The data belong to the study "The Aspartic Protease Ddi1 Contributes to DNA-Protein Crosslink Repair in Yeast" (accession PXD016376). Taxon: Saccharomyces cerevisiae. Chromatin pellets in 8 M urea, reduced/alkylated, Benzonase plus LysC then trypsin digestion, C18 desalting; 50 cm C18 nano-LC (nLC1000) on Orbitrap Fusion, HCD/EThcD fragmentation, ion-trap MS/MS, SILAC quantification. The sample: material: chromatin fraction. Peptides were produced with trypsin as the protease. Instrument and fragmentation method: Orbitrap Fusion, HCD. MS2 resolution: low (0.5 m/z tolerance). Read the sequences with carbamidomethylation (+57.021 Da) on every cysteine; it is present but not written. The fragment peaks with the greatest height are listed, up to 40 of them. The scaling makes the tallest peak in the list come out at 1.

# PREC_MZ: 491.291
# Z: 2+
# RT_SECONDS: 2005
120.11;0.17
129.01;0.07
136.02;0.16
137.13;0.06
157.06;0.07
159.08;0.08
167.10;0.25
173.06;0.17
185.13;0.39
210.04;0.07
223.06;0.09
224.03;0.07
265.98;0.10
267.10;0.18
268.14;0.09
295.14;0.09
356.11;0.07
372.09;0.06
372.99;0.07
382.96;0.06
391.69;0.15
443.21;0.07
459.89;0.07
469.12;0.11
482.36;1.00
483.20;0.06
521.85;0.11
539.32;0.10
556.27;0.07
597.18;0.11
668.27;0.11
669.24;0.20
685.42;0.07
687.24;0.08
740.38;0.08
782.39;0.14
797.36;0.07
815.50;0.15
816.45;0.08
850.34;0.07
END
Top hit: R[+10.0083]FELLAGR[+10.0083]
Confidence in the match: 0.99
Formula: C31[13C]12H72N6[15N]8O11 | Intensity explained: 52% | Bonds covered: 7 of 7 | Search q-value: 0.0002 | Source protein: Protein-lysine N-methyltransferase EFM5 (EFM5, P53200) | Measured neutral mass: 980.567 Da | Residues the ladder does not order: none
Explained peaks: 482.36: precursor-H2O 2+; 185.13: y1; 167.10: y1-H2O; 669.24: b5; 120.11: Imm-F; 815.50: y7; 668.27: y6; 539.32: y5; 295.14: y3-H2O; 740.38: b6; 816.45: y7 M+1; 556.27: b4; 443.21: b3